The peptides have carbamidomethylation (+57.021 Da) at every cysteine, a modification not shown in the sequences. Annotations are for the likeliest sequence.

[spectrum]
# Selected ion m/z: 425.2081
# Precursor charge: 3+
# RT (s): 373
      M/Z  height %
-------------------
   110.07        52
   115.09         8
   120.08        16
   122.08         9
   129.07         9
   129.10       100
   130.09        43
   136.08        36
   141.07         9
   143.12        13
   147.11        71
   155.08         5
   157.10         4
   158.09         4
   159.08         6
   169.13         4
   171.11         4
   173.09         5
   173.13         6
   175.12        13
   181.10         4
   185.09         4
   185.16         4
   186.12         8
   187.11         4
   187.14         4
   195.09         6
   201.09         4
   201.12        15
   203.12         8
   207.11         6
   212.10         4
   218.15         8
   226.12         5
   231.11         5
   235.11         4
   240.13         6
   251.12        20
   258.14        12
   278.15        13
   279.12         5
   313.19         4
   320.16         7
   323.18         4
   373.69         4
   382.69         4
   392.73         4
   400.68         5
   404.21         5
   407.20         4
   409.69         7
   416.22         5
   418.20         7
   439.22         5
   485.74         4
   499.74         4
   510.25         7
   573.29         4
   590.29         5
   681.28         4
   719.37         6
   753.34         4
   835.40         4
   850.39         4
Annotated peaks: 110.07 (immonium H); 129.10 (y1-H2O); 130.09 (y1-NH3); 136.08 (immonium Y); 147.11 (y1); 173.09 (internal-EA-CO); 186.12 (internal-GK); 195.09 (b2); 201.09 (internal-EA); 207.11 (internal-AY-CO); 212.10 (internal-PN); 235.11 (internal-AY); 258.14 (y2-H2O); 320.16 (y5 2+); 323.18 (b3); 373.69 (b7-H2O 2+); 382.69 (b7 2+); 407.20 (b4-NH3); 409.69 (b8-NH3 2+); 418.20 (b8 2+); 439.22 (y3); 499.74 (b9 2+); 510.25 (y4); 753.34 (y6); 835.40 (b8); 850.39 (y7)
Interpretation: HGKTPNEAYEK (prob. 0.99)
Molecular formula: C55H84N16O19
Calculated monoisotopic mass: 1272.6099 Da
Precursor error: -5.8 ppm
Bonds covered: 9 of 10
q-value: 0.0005
Residues whose order the peaks leave open: H1-G2

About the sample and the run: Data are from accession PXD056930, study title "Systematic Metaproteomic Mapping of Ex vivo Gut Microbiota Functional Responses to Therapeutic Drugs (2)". Recorded for this sample: organism: human gut metagenome; material: feces (ex vivo cultured gut microbiota). Digestion was done with trypsin. MS/MS on Orbitrap Exploris 480, fragmentation by HCD.